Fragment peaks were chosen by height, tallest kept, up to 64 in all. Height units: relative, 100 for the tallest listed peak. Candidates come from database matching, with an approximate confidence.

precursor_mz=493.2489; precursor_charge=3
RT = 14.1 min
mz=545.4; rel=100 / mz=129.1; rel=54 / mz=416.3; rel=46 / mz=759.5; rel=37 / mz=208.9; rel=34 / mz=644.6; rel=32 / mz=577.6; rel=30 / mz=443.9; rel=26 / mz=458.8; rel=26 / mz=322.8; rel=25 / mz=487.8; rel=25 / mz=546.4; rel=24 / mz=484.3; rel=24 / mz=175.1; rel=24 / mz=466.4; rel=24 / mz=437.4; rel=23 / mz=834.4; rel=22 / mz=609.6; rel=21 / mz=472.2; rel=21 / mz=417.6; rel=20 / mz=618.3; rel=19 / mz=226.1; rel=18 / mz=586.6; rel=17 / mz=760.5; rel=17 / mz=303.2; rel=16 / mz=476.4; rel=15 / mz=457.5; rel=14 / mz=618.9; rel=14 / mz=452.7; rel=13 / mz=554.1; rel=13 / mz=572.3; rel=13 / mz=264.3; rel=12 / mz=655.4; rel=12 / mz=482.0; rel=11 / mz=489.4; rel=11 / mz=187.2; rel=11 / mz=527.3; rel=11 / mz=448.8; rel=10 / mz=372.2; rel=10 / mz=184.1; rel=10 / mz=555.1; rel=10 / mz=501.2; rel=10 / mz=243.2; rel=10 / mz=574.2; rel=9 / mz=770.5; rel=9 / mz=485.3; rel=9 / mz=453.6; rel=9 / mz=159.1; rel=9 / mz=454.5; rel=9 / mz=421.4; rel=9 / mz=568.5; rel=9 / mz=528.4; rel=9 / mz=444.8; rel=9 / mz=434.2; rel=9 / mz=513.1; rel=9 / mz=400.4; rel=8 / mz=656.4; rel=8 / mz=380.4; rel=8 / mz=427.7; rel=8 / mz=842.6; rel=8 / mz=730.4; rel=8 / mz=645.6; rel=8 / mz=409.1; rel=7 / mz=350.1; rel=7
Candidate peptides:
#1 NKEEAM(ox)DVELKR	0.99
Chemical formula: C60H104N18O23S
Calculated monoisotopic mass: 1476.7242 Da
Bonds covered: 10 of 11
Source protein: Proteophosphoglycan PPG1 (PPG1, A0A125YQC7)
Species: Toxoplasma gondii
Observed mass: 1476.725 Da
Residues the ladder does not order: N1-K2
Assignments:
y1	175.1
y2	303.2
y3	416.3
y3^2	208.9
y4	545.4
y5	644.6
y6	759.5
y6^2	380.4
y8^2	489.4
y9^2	554.1
y10^2	618.3
b2	243.2
b3	372.2
b5	572.3
b7	834.4
b4-17	484.3
b4-17 M+1	485.3
y4 M+1	546.4
y5 M+1	645.6
y6 M+1	760.5

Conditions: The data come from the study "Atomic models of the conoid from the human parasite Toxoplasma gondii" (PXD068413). Species of origin: Toxoplasma gondii. The proteins underwent trypsin digestion. Measurements were performed with Orbitrap Eclipse as the instrument. Fragment masses are of low resolution, good to about 0.5 m/z.